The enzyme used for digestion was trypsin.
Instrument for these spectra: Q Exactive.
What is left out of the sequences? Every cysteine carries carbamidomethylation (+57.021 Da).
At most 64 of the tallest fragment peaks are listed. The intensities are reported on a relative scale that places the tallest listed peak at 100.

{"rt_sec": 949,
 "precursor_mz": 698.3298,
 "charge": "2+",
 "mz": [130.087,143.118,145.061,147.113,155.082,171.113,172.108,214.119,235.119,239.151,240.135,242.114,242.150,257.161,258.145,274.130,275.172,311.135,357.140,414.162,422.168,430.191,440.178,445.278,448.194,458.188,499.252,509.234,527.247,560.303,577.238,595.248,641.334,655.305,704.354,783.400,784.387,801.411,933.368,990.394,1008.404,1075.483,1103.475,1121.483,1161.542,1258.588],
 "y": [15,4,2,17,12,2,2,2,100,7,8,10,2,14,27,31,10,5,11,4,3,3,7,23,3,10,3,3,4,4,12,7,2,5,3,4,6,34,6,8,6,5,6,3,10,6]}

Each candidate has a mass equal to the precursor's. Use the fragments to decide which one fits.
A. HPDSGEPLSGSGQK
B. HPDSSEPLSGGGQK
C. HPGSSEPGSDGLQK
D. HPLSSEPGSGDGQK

HPGSSEPGSDGLQK, option C. Matched ions (b and y): 6 for A, 6 for B, 12 for C and 6 for D.

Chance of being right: 99%
Fragment ions: 130.087 [y1-NH3] | 143.118 [int GL-CO] | 145.061 [int GS] | 147.113 [y1] | 155.082 [int PG] | 171.113 [int GL] | 235.119 [b2] | 242.114 [int PGS] | 242.150 [int LQ] | 257.161 [y2-H2O] | 258.145 [y2-NH3] | 274.130 [b3-H2O] | 275.172 [y2] | 357.140 [int PGSD] | 414.162 [int PGSDG] | 445.278 [y4] | 448.194 [b5-H2O] | 458.188 [int PGSSE] | 527.247 [int PGSDGL] | 560.303 [y5] | 577.238 [b6-H2O] | 595.248 [b6] | 704.354 [y7] | 783.400 [y8-H2O] | 784.387 [y8-NH3] | 801.411 [y8] | 933.368 [b10-H2O] | 990.394 [b11-H2O] | 1008.404 [b11] | 1103.475 [b12-H2O] | 1121.483 [b12] | 1161.542 [y12] | 1258.588 [y13]